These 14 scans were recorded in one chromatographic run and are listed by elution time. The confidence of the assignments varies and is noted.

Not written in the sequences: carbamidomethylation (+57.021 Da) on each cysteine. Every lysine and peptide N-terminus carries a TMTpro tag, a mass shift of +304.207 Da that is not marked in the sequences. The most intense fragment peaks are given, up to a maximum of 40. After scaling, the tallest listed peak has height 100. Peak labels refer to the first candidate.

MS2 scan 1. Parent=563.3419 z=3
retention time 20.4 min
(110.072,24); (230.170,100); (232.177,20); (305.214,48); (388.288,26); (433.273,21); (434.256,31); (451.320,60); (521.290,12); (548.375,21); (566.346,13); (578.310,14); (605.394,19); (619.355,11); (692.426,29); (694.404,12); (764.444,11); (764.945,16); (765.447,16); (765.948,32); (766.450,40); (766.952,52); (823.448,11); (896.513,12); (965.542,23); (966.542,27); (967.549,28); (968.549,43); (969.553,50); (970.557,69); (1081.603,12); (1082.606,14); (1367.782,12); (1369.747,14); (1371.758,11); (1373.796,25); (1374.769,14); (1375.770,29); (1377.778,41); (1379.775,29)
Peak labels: nothing assigned
Best match: none found

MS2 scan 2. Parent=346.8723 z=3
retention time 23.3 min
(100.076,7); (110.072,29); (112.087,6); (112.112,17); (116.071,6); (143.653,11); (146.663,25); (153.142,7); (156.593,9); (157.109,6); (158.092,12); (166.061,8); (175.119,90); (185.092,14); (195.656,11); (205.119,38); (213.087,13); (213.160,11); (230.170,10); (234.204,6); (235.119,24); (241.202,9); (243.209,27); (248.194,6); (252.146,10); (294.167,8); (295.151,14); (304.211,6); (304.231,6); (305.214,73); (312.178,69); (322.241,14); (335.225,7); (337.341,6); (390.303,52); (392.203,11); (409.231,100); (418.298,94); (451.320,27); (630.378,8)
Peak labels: 175.12: y1 +R, 294.17: y6++, 157.11: y1-H2O, 158.09: y1-NH3, 112.09: immonium R-NH3, 305.21: intact tag
Best match: FNGLAGR
Probability correct: 0.30
Other candidates: -

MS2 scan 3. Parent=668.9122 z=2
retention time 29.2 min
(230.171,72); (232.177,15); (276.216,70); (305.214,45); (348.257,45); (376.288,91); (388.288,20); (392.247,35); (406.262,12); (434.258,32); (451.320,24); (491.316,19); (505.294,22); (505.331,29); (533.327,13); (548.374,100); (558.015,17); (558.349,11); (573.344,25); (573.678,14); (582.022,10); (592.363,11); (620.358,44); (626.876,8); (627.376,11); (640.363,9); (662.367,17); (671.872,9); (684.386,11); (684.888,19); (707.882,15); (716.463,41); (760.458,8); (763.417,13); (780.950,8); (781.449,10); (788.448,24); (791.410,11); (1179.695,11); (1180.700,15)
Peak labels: nothing assigned
Best match: not identified

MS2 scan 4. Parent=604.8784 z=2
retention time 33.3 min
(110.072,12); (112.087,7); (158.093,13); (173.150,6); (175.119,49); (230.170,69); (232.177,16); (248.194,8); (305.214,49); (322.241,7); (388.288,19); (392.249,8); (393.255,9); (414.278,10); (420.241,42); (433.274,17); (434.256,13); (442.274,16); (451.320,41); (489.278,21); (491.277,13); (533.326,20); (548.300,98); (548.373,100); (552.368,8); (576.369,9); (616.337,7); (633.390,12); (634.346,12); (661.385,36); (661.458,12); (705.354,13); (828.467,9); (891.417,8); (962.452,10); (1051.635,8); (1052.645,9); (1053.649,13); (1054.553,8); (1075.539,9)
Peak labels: nothing assigned
Best match: no confident match

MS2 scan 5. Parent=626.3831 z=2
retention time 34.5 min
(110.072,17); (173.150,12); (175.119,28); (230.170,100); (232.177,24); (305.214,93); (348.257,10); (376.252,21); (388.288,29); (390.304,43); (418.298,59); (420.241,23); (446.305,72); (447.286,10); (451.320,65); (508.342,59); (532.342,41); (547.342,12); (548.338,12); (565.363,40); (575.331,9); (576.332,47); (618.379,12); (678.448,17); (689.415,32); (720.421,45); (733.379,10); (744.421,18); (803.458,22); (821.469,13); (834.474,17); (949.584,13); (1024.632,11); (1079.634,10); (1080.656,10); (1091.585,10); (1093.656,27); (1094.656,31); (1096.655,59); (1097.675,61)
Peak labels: 451.32: y1 +K, 508.34: y2 +G, 720.42: y4 +PD, 418.30: b1 +L, 532.34: b3 +GG, 744.42: b5 +PD, 390.30: a1, 305.21: intact tag
Best match: LGGPDGK
Probability correct: 0.60
Other candidates: -

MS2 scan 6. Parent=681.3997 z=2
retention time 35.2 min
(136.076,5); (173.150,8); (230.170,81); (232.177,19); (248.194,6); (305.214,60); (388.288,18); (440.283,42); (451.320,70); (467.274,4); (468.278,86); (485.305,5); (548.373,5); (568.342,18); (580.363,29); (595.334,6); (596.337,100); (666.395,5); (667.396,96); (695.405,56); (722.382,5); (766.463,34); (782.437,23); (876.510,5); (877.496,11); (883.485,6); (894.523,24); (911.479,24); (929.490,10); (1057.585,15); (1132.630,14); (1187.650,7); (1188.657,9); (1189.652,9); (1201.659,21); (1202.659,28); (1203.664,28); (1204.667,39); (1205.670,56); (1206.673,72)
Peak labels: nothing assigned
Best match: no reliable match

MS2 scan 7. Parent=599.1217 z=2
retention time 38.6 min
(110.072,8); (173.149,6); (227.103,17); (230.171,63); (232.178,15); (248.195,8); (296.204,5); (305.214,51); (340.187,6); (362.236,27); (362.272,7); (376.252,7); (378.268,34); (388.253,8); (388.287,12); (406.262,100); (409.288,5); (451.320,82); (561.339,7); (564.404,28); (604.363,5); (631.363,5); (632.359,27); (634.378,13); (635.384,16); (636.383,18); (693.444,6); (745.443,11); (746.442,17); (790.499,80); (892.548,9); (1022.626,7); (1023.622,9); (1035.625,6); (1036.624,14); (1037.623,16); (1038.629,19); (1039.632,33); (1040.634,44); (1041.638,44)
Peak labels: nothing assigned
Best match: unidentified

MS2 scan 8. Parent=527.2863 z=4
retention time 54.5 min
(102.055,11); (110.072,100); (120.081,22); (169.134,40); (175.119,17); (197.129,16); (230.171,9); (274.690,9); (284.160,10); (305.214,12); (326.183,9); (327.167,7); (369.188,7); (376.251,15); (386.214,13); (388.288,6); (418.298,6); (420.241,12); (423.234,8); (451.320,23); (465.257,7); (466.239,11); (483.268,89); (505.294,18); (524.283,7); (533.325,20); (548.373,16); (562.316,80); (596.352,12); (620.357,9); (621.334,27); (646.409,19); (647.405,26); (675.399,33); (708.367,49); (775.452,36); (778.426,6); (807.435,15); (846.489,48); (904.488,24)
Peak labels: 451.32: y1 +K, 548.37: y2 +P, 274.69: y2++, 708.37: y11++, 418.30: b1 +I, 620.36: b3 +SD, 778.43: b5 +AS, 102.06: immonium E, 120.08: immonium F, 305.21: intact tag
Best match: ISDASFSEASSATPK
Probability correct: 0.80
Other candidates: -
Looks chimeric with: DLLEAHIPPGGR, 3+, precursor 526.97. Ions: 175.12: y1, 386.21: y4, 483.27: y5, 533.33: b2, 596.35: y6, 646.41: b3, 775.45: b4, 846.49: b5

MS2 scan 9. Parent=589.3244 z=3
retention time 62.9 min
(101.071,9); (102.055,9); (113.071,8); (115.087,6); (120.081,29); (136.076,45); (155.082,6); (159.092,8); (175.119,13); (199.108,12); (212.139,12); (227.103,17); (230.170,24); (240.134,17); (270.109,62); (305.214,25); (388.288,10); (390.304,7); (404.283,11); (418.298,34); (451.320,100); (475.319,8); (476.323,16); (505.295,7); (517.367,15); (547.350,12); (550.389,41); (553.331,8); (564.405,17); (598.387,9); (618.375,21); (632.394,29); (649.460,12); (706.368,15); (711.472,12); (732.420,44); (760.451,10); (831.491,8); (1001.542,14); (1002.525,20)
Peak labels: nothing assigned
Best match: no reliable match

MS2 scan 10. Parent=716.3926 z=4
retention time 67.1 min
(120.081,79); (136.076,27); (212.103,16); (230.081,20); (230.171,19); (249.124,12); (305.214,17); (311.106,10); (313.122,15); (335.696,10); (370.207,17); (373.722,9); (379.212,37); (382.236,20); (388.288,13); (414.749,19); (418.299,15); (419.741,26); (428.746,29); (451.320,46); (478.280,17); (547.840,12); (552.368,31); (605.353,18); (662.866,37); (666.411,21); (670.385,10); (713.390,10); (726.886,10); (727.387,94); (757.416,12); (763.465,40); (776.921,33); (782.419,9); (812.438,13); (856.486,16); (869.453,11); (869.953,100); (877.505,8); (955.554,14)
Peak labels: nothing assigned
Best match: unassigned

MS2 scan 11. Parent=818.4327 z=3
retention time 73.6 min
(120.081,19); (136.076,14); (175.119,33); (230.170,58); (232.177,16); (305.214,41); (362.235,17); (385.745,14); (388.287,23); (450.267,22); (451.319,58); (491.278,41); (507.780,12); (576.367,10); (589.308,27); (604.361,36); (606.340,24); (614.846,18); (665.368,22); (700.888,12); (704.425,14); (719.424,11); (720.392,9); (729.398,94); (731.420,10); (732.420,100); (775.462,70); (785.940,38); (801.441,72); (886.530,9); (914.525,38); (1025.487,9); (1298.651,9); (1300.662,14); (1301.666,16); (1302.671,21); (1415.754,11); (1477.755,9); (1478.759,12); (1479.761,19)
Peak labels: nothing assigned
Best match: none found

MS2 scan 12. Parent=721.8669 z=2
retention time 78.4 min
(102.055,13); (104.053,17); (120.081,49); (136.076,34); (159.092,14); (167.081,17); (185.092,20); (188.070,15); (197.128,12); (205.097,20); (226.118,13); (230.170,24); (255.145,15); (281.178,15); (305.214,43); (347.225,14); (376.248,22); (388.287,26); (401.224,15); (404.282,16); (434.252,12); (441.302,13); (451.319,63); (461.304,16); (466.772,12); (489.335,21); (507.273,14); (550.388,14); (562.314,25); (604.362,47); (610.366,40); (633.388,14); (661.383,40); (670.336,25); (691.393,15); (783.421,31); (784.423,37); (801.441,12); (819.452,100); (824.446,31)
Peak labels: 205.10: y1 +W, 434.25: b1 +E, 562.31: b2 +Q, 661.38: b3 +V, 824.45: b4 +Y, 633.39: a3, 102.06: immonium E, 104.05: immonium M, 136.08: immonium Y, 159.09: immonium W, 305.21: intact tag
Best match: EQVYVPSMW
Probability correct: 0.65
Other candidates: -

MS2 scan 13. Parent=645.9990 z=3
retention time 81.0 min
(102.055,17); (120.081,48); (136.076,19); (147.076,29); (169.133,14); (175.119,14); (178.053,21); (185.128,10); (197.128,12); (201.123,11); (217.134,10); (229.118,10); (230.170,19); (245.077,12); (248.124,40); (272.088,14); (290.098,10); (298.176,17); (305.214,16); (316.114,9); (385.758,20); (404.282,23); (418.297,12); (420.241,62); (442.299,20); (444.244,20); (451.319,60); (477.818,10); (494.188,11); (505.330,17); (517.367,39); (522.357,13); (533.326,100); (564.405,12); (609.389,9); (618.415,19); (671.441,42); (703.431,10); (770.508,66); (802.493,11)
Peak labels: nothing assigned
Best match: unassigned

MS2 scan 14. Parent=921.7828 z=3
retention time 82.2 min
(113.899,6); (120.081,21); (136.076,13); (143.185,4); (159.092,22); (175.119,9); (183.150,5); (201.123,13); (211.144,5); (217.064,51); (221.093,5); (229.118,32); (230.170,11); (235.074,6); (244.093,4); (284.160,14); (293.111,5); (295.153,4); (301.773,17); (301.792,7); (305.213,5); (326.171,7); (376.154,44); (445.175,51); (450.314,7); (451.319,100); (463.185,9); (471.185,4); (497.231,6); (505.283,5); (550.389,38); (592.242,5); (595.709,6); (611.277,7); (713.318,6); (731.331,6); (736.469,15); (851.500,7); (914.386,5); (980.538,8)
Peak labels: nothing assigned
Best match: unknown

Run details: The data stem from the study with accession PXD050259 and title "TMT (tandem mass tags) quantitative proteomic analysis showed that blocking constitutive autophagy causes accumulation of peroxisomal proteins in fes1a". Taxonomy: Arabidopsis thaliana. Nine-day-old seedlings were lysed in SDT buffer, digested with trypsin by FASP, and 100 µg peptides per sample were TMT-labelled. The pooled peptides were fractionated and analysed by LC-MS/MS on a Q Exactive HF. Recorded for this sample: material: seedlings; medium: MS solid medium. Protein digestion was performed with trypsin. Spectra were acquired by HCD fragmentation; the instrument was Q Exactive HF.